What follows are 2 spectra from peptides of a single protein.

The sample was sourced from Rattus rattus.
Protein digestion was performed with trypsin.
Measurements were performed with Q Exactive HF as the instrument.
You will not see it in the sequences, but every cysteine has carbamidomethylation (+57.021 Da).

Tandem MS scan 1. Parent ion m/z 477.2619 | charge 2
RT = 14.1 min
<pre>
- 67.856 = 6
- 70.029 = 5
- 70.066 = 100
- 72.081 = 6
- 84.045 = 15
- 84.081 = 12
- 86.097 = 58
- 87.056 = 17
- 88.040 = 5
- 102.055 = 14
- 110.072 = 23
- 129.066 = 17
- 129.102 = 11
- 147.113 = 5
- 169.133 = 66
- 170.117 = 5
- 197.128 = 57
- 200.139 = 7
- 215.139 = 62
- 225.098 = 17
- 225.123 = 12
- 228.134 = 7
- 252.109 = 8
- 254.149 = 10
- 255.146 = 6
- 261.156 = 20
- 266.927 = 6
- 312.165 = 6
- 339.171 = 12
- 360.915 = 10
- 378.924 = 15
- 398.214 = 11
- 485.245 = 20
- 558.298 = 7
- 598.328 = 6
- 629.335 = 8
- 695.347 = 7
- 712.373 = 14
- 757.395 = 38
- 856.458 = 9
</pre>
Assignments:
558.298  y(6)
629.335  y(7) +A
757.395  y(9) +GA
856.458  y(10) +V
197.128  b(2) +PV
254.149  b(3) +G
255.146  y(2)-NH3
312.165  y(3)-NH3
169.133  a(2)
129.066  int. GA
228.134  int. VGA
70.066  P immonium
72.081  V immonium
Matches:
  PVGAAGATGPR, 0.99

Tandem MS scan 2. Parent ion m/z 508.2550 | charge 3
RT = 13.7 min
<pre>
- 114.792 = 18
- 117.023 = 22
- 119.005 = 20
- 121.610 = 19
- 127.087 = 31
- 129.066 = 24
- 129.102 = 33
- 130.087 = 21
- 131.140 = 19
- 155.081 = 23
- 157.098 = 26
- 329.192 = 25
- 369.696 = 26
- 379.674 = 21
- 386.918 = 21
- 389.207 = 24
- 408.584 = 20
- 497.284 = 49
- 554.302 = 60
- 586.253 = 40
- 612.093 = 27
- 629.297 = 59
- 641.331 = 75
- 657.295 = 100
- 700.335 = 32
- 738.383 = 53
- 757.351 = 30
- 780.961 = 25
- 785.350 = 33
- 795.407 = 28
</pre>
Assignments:
329.192  y(3) +GPR
497.284  y(5) +PA
554.302  y(6) +G
641.331  y(7) +S
738.383  y(8) +P
369.696  y(8)++
795.407  y(9) +G
586.253  b(6)
657.295  b(7) +A
785.350  b(9) +AG
389.207  y(9)-H2O++
629.297  a(7)
757.351  a(9)
127.087  int. GP-CO
129.066  int. AG
155.081  int. GP
Matches:
  DRGEAGAAGPSGPAGPR, 0.90

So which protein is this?
Collagen alpha-2(I) chain (Col1a2, P02466, Rattus norvegicus).

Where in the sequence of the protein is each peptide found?
PVGAAGATGPR (338-348), DRGEAGAAGPSGPAGPR (698-714).

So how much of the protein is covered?
They cover 28 of 1372 residues (2%).